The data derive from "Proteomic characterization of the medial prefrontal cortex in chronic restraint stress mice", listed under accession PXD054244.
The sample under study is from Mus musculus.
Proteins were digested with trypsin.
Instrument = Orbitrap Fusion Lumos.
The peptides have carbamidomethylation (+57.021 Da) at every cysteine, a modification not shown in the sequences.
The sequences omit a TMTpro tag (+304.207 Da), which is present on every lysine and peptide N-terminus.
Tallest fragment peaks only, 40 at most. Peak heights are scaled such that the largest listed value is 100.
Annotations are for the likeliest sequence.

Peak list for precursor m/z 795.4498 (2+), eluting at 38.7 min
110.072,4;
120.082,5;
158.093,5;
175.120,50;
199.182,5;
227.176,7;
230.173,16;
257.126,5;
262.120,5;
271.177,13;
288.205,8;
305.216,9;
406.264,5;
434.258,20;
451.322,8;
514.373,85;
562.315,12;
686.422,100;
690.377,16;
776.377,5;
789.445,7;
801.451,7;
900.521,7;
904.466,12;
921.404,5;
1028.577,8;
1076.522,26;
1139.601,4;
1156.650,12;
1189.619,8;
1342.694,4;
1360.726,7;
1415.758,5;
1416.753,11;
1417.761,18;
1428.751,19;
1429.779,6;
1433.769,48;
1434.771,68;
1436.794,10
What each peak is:
- 175.120: y1
- 288.205: y2
- 514.373: y4
- 686.422: y6
- 801.451: y7
- 900.521: y8
- 1028.577: y9
- 1156.650: y10
- 434.258: b1
- 562.315: b2
- 690.377: b3
- 789.445: b4
- 904.466: b5
- 1076.522: b7
- 1189.619: b8
- 158.093: y1-NH3
- 271.177: y2-NH3
- 1139.601: y10-NH3
- 406.264: a1
- 199.182: LL-CO internal
- 227.176: LL internal
- 257.126: QQ internal
- 305.216: whole tag
Best candidate: EQQVDGDLLLR - 0.99
Mods: only the fixed ones; Chemical formula: C62[13C]7H117N17[15N]2O23; Mass error: +6.6 ppm; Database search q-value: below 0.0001; From protein: NAD(+) hydrolase SARM1 (Sarm1, Q6PDS3); Residues: 435-445